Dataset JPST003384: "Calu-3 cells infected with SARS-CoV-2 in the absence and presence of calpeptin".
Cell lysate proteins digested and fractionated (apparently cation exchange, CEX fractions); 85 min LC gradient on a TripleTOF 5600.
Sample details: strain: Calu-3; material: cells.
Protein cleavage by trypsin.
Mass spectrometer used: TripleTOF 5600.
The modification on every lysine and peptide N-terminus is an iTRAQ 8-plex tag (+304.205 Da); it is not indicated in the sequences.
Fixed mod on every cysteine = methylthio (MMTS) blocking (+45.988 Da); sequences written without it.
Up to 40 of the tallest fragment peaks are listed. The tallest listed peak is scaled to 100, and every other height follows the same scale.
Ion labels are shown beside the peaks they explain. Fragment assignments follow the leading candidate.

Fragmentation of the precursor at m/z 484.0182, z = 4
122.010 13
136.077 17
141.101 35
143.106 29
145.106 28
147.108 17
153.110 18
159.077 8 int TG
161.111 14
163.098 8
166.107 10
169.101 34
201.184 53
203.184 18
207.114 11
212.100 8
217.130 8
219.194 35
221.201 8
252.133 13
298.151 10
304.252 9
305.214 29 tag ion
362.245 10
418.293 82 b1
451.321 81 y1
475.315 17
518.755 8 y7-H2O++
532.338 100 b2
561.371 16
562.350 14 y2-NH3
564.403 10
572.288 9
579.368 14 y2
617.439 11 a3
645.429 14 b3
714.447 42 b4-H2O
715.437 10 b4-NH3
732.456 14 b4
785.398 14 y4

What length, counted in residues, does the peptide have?
12 amino acid residues.

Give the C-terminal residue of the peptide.
K (lysine).

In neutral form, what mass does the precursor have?
1932.044 Da, i.e. (m/z − 1.00728) × 4.

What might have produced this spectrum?
LNISFPATGCQK
Certainty: 0.99

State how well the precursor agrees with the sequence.
Calculated m/z 484.0178 implies an error of +0.7 ppm.

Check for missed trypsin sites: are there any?
Missed cleavages: none.

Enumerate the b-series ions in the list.
b1, b2, b3 and b4.